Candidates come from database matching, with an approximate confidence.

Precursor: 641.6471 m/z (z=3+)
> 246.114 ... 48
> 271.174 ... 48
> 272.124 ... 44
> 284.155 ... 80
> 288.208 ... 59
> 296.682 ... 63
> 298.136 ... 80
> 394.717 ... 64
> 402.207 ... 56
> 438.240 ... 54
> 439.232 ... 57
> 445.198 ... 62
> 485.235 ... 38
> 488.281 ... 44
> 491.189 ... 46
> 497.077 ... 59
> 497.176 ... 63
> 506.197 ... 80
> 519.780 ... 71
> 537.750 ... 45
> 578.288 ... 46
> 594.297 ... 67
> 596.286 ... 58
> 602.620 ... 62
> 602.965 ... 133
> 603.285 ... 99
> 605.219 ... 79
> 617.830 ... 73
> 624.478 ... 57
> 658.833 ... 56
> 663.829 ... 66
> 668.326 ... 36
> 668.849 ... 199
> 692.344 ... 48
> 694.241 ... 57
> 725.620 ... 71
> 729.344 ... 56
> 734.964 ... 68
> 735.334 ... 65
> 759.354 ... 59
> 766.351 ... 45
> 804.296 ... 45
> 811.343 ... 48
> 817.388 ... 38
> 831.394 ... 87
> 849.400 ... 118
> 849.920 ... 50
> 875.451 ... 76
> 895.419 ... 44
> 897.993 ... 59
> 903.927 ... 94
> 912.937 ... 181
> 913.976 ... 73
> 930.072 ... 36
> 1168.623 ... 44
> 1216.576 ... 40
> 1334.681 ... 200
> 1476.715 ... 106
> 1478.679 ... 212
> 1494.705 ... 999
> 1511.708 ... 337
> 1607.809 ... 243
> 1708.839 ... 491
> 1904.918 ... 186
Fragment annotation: [(288.21, "y2"), (394.72, "y6++"), (875.45, "y7"), (438.24, "y7++"), (1334.68, "y11"), (1494.71, "y12"), (1607.81, "y13"), (1708.84, "y14"), (271.17, "y2-NH3"), (1216.58, "y10-NH3"), (658.83, "y11-H2O++"), (1476.72, "y12-H2O"), (903.93, "y15-NH3++"), (298.14, "b3-H2O")]
Assignment: VDTLC[+57.0215]TNMLSDKEQLR
Confidence: tentative, 55%
Alternatives: something unlisted (tentative, 45%)
Measured neutral mass: 1921.919 Da

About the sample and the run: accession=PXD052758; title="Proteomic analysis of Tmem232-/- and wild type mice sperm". Sample: Mus musculus. Proteolytic enzyme: trypsin. Spectra from timsTOF Pro. Fragment m/z values are singly charged equivalents where a charge could be assigned, and as recorded otherwise.